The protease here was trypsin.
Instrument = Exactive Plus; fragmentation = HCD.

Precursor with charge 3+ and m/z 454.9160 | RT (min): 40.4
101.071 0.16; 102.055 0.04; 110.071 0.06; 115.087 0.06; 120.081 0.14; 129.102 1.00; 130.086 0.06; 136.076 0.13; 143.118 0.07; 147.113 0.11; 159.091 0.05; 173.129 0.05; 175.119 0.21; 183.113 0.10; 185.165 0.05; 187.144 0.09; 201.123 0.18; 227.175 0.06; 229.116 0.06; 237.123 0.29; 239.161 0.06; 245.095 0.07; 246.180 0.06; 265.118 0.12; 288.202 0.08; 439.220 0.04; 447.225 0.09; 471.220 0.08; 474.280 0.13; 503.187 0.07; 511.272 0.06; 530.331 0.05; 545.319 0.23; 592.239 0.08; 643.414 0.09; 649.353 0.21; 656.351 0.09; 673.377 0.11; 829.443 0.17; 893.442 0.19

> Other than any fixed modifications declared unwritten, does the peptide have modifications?
Yes. To report: oxidation on M6.

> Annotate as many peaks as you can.
129.102 is y1-H2O, 649.353 is y5, 893.442 is y7, 201.123 is a2, 829.443 is y7-CH4SO, 136.076 is immonium Y, 147.113 is y1, 447.225 is y7^2, 229.116 is b2, 511.272 is y8^2, 130.086 is y1-NH3, 102.055 is immonium E, 439.220 is y3

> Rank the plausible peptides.
1. LDLKPM(+15.99)PLYEK - 99%